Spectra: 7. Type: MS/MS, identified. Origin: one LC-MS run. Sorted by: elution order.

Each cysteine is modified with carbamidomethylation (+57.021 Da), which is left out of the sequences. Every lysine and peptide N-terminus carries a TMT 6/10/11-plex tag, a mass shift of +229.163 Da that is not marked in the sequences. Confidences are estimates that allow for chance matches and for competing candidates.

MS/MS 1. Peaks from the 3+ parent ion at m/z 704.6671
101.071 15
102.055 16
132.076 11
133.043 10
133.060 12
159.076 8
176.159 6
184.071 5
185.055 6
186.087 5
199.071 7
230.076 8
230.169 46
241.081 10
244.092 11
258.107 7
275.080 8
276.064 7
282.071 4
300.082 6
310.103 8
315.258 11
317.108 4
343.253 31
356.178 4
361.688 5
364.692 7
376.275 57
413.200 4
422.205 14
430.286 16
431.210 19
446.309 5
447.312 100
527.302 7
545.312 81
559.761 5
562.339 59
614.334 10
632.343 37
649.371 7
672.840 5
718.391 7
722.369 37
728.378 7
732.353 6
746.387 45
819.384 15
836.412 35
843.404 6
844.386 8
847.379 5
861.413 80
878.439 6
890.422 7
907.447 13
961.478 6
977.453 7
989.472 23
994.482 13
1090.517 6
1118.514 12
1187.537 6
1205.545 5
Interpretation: ISDSNDQESANCDAK
Estimated probability: 99%
Ions assigned: 101.071 (Imm-Q), 102.055 (Imm-E), 133.043 (Imm-C(cam)), 159.076 (internal SA), 186.087 (internal AN), 230.076 (internal ND), 230.169 (intact tag), 244.092 (internal DQ), 258.107 (internal QE), 275.080 (internal NC), 276.064 (internal CD), 315.258 (a1), 317.108 (internal DSN), 343.253 (b1), 361.688 (y4++), 376.275 (y1), 430.286 (b2), 447.312 (y2), 527.302 (b3-H2O), 545.312 (b3), 562.339 (y3), 614.334 (b4-H2O), 632.343 (b4), 718.391 (a5), 722.369 (y4), 728.378 (b5-H2O), 746.387 (b5), 819.384 (y5-NH3), 836.412 (y5), 843.404 (b6-H2O), 844.386 (b6-NH3), 861.413 (b6), 890.422 (y6-NH3), 907.447 (y6), 961.478 (a7), 977.453 (y7-NH3), 989.472 (b7), 994.482 (y7), 1090.517 (a8), 1118.514 (b8), 1187.537 (b9-H2O), 1205.545 (b9)

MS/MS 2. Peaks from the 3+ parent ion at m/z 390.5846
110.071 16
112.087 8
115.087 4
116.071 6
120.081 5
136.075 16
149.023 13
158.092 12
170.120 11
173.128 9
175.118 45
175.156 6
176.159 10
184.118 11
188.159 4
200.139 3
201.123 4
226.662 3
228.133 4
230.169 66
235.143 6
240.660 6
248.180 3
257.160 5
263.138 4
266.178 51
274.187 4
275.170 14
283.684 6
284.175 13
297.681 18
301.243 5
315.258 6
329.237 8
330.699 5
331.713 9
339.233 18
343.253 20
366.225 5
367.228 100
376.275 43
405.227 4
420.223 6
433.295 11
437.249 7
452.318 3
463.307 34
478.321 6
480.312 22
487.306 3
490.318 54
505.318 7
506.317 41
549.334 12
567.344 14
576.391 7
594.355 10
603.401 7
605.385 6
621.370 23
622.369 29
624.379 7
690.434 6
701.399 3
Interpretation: HISIGGK
Estimated probability: 99%
Ions assigned: 110.071 (Imm-H), 184.118 (b1++), 228.133 (internal IGG), 230.169 (intact tag), 240.660 (b2++), 275.170 (b3-H2O++), 284.175 (b3++), 331.713 (b4-H2O++), 339.233 (a1), 367.228 (b1), 376.275 (y1), 433.295 (y2), 452.318 (a2), 480.312 (b2), 490.318 (y3), 549.334 (b3-H2O), 567.344 (b3), 603.401 (y4), 690.434 (y5)

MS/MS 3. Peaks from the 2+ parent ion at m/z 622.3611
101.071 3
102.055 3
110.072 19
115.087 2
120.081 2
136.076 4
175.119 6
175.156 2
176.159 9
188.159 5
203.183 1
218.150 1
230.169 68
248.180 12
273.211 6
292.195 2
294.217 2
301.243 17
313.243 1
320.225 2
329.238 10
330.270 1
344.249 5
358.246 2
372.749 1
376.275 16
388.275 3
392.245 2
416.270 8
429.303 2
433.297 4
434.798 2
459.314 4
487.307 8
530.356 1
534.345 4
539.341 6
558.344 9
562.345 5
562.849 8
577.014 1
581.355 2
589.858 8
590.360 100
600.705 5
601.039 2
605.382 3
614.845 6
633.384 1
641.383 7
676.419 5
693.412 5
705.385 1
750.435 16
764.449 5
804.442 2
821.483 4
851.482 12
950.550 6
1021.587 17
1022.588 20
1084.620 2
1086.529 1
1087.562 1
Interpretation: VSAAM[Oxidation]YK
Estimated probability: 99%
Ions assigned: 136.076 (Imm-Y), 230.169 (intact tag), 301.243 (a1), 329.238 (b1), 376.275 (y1), 388.275 (a2), 416.270 (b2), 459.314 (a3), 487.307 (b3), 539.341 (y2), 558.344 (b4), 590.360 (precursor-CH4SO++), 641.383 (b5-CH4SO), 693.412 (y4-CH4SO), 705.385 (b5), 764.449 (y5-CH4SO), 804.442 (b6-CH4SO), 851.482 (y6-CH4SO)

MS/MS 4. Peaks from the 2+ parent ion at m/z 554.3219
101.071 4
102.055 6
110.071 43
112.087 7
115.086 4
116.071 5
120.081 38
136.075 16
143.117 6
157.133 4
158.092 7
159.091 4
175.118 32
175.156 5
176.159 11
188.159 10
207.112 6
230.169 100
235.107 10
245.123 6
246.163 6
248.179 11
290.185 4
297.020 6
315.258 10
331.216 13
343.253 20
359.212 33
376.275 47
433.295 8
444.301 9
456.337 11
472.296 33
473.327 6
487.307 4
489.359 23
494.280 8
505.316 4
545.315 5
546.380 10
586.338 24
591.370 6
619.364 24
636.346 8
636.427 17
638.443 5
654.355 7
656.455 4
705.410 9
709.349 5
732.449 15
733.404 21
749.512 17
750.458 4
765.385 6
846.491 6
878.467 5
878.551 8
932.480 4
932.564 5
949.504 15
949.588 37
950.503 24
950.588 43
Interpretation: LENFLSR
Estimated probability: 99%
Ions assigned: 102.055 (Imm-E), 112.087 (Imm-R-NH3), 120.081 (Imm-F), 158.092 (y1-NH3), 175.118 (y1), 230.169 (intact tag), 245.123 (y2-NH3), 315.258 (a1), 343.253 (b1), 444.301 (a2), 472.296 (b2), 545.315 (precursor-H2O++), 586.338 (b3), 636.346 (y5), 705.410 (a4), 733.404 (b4), 765.385 (y6), 846.491 (b5)

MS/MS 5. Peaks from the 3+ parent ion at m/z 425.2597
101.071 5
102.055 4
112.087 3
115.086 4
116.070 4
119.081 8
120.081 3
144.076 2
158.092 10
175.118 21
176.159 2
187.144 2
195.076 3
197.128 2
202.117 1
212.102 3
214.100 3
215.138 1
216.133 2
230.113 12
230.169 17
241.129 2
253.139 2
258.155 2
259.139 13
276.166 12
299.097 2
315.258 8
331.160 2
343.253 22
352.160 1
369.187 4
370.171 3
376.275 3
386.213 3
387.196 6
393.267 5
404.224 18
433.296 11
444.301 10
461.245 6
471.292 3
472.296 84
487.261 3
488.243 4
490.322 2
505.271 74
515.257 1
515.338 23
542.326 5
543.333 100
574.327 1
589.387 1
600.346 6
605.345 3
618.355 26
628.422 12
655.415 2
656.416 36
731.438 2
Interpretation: LEALITQTR
Estimated probability: 99%
Ions assigned: 101.071 (Imm-Q), 102.055 (Imm-E), 112.087 (Imm-R-NH3), 158.092 (y1-NH3), 175.118 (y1), 187.144 (internal IT-CO), 197.128 (internal IT-H2O), 202.117 (internal TQ-CO), 212.102 (internal TQ-H2O), 215.138 (internal IT), 230.113 (internal TQ), 230.169 (intact tag), 253.139 (y4++), 258.155 (y2-H2O), 259.139 (y2-NH3), 276.166 (y2), 315.258 (a1), 331.160 (internal TQT), 343.253 (b1), 386.213 (y3-H2O), 387.196 (y3-NH3), 404.224 (y3), 444.301 (a2), 472.296 (b2), 487.261 (y4-H2O), 488.243 (y4-NH3), 505.271 (y4), 515.338 (a3), 543.333 (b3), 600.346 (y5-H2O), 618.355 (y5), 628.422 (a4), 656.416 (b4), 731.438 (y6)

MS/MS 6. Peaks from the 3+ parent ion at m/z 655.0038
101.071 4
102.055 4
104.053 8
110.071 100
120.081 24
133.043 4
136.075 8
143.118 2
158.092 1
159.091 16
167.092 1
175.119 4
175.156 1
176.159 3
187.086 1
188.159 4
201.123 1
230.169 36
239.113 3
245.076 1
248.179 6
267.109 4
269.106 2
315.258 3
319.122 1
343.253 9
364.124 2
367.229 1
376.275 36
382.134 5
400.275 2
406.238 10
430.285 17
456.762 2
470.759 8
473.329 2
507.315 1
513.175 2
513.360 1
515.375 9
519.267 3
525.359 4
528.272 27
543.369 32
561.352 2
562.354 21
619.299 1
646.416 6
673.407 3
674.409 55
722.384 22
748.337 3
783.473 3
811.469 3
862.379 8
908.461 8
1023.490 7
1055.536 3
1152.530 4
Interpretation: ISIMHEDWCWK
Estimated probability: 99%
Ions assigned: 102.055 (Imm-E), 104.053 (Imm-M), 110.071 (Imm-H), 133.043 (Imm-C(cam)), 159.091 (Imm-W), 201.123 (internal SI), 230.169 (intact tag), 239.113 (internal HE-CO), 245.076 (internal ED), 267.109 (internal HE), 269.106 (internal MH), 315.258 (a1), 343.253 (b1), 364.124 (internal HED-H2O), 376.275 (y1), 382.134 (internal HED), 406.238 (b5++), 430.285 (b2), 470.759 (b6++), 513.175 (internal MHED), 515.375 (a3), 519.267 (b7-H2O++), 525.359 (b3-H2O), 528.272 (b7++), 543.369 (b3), 562.354 (y2), 646.416 (a4), 674.409 (b4), 722.384 (y3), 783.473 (a5), 811.469 (b5), 908.461 (y4), 1023.490 (y5), 1055.536 (b7), 1152.530 (y6)

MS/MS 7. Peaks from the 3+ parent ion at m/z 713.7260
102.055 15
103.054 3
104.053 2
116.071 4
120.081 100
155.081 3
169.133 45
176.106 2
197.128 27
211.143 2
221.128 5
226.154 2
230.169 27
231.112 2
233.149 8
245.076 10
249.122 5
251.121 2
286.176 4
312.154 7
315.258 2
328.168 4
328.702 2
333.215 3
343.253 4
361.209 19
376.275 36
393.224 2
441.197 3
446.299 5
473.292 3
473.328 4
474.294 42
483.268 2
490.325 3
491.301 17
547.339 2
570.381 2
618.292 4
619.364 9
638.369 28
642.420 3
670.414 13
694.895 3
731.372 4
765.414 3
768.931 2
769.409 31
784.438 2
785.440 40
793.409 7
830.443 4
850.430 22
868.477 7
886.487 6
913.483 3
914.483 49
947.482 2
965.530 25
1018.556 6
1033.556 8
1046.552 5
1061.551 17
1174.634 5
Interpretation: MLPVDEFLPVMFDK
Estimated probability: 99%
Ions assigned: 102.055 (Imm-E), 104.053 (Imm-M), 120.081 (Imm-F), 169.133 (internal PV-CO), 197.128 (internal PV), 211.143 (internal LP), 230.169 (intact tag), 245.076 (internal DE), 312.154 (internal PVD), 328.168 (internal PVM), 333.215 (a1), 361.209 (b1), 376.275 (y1), 441.197 (internal PVDE), 446.299 (a2), 473.292 (y2-H2O), 474.294 (b2), 483.268 (y6++), 491.301 (y2), 638.369 (y3), 642.420 (a4), 670.414 (b4), 769.409 (y4), 785.440 (b5), 868.477 (y5), 886.487 (a6), 914.483 (b6), 965.530 (y6), 1033.556 (a7), 1061.551 (b7), 1174.634 (b8)

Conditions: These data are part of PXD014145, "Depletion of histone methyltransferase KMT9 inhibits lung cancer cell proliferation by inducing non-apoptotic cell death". Taxon: Homo sapiens. Cells lysed in RapiGest/HEPES, reduced (DTT), alkylated (iodoacetamide), two-step trypsin digestion, iST desalting, TMT-10plex labelling, high-pH reversed-phase fractionation; nanoLC C18 on Q Exactive Plus, DDA top-10. Proteolysis: trypsin. The fragments were produced by HCD.